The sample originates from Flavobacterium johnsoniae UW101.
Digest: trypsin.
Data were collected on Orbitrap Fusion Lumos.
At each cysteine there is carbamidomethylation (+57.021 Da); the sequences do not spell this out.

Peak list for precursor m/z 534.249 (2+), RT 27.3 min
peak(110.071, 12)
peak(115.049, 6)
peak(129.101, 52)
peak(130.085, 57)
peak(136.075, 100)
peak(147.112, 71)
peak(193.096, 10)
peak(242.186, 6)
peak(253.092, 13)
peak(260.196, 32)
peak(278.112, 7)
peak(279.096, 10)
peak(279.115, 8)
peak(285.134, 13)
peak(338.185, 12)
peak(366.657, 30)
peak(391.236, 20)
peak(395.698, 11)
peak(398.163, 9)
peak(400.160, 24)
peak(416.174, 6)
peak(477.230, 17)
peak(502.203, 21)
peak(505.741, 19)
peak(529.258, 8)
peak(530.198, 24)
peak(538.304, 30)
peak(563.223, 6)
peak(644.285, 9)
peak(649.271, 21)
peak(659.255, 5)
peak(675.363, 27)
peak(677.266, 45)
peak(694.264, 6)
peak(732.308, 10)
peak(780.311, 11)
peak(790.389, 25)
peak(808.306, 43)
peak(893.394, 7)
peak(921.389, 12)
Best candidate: GGYDHFMLK - 99%
Mods: none
Source protein: Glutamine--fructose-6-phosphate aminotransferase [isomerizing] (glmS, A5FLQ7)
Position in protein: 253-261
Precursor neutral mass: 1066.483 Da
Peaks accounted for:
peak(110.071, 12) <immonium H>
peak(115.049, 6) <b2>
peak(129.101, 52) <y1-H2O>
peak(130.085, 57) <y1-NH3>
peak(136.075, 100) <immonium Y>
peak(147.112, 71) <y1>
peak(193.096, 10) <unassigned>
peak(242.186, 6) <y2-H2O>
peak(253.092, 13) <int DH>
peak(260.196, 32) <y2>
peak(278.112, 7) <b3>
peak(279.096, 10) <int YD>
peak(279.115, 8) <int FM>
peak(285.134, 13) <int HF>
peak(338.185, 12) <y5++>
peak(366.657, 30) <unassigned>
peak(391.236, 20) <y3>
peak(395.698, 11) <y6++>
peak(398.163, 9) <unassigned>
peak(400.160, 24) <int DHF>
peak(416.174, 6) <int HFM>
peak(477.230, 17) <y7++>
peak(502.203, 21) <a5>
peak(505.741, 19) <y8++>
peak(529.258, 8) <int HFML>
peak(530.198, 24) <b5>
peak(538.304, 30) <y4>
peak(563.223, 6) <int YDHF>
peak(644.285, 9) <unassigned>
peak(649.271, 21) <a6>
peak(659.255, 5) <b6-H2O>
peak(675.363, 27) <y5>
peak(677.266, 45) <b6>
peak(694.264, 6) <unassigned>
peak(732.308, 10) <unassigned>
peak(780.311, 11) <a7>
peak(790.389, 25) <y6>
peak(808.306, 43) <b7>
peak(893.394, 7) <a8>
peak(921.389, 12) <b8>